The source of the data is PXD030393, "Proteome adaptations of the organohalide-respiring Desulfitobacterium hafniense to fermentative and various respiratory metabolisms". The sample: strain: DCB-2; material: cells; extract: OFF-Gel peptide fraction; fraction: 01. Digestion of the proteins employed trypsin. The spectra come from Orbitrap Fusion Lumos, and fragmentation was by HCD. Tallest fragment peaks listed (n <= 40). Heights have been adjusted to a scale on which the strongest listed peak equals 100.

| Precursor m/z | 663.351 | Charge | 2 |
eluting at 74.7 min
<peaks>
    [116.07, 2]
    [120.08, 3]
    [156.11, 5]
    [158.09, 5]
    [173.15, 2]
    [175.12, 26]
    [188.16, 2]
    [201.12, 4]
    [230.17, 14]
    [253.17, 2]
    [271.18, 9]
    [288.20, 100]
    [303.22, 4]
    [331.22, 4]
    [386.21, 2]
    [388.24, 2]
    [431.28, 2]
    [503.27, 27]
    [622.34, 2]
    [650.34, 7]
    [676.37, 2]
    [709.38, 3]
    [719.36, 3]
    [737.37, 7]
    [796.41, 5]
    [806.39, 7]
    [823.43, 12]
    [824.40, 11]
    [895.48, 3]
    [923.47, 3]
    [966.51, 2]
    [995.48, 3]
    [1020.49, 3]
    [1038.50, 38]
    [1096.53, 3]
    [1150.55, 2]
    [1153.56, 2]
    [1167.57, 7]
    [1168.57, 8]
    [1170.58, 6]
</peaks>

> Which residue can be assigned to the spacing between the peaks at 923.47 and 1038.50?
A gap of 115.03 fits asparagine (N) with deamidation, residue mass 115.03.

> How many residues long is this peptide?
10 amino acid residues.

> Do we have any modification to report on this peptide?
Yes, namely a TMT 6/10/11-plex tag on the N-terminus and deamidation on N8.

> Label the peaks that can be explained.
288.20 (y2) | 1038.50 (b8) | 503.27 (b3) | 175.12 (y1) | 230.17 (whole tag) | 823.43 (y7) | 824.40 (b6) | 271.18 (y2-NH3) | 737.37 (b5) | 806.39 (b6-H2O) | 650.34 (b4) | 158.09 (y1-NH3) | 796.41 (a6) | 331.22 (b1) | 303.22 (a1) | 995.48 (y9) | 895.48 (a7) | 923.47 (b7) | 120.08 (Imm-F) | 709.38 (a5) | 719.36 (b5-H2O) | 1020.49 (b8-H2O) | 388.24 (b2) | 386.21 (y3-NH3) | 622.34 (a4) | 676.37 (y6)

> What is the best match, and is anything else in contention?
[+229.1629]-TGDFSSVN[+0.9840]IR
Confidence in the match: secure
Alternatives: none

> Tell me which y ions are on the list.
y1, y2, y6, y7 and y9.

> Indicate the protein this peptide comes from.
Putative cell wall binding repeat 2-containing protein (Dhaf_4483, B8FWI6), residues 712 to 721.

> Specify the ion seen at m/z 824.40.
m/z 824.40 is b6: the first 6 residues (TGDFSS), charge 1+.

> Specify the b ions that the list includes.
b1, b2, b3, b4, b5, b6, b7 and b8.